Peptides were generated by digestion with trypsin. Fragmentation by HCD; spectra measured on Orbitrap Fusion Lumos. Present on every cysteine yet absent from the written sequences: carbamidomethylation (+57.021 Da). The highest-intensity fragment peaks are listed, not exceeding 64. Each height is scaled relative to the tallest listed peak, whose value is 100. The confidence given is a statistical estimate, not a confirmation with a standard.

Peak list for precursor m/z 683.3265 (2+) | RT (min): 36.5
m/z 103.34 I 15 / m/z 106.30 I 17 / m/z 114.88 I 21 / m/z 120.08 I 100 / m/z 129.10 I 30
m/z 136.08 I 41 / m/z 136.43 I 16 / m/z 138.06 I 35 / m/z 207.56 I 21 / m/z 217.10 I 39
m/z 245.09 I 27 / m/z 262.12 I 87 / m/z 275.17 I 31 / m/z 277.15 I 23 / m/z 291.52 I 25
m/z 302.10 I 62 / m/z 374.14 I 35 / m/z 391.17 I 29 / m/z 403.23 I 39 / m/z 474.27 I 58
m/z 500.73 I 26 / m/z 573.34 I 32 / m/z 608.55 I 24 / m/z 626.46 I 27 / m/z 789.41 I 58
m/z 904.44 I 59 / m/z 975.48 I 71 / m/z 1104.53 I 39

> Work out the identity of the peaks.
imm(F) at 120.08 | y1-H2O at 129.10 | b2-NH3 at 245.09 | b2 at 262.12 | y3 at 275.17 | b3-NH3 at 374.14 | b3 at 391.17 | y4 at 403.23 | y5 at 474.27 | y6 at 573.34 | y8 at 789.41 | y9 at 904.44 | y10 at 975.48 | y11 at 1104.53

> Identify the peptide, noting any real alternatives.
FNEADSEVAQAGK [high]

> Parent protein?
Isoform Beta of E3 ubiquitin-protein ligase TRIM33 (TRIM33, Q9UPN9-2), residues 1038 to 1050.

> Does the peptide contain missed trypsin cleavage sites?
No, none.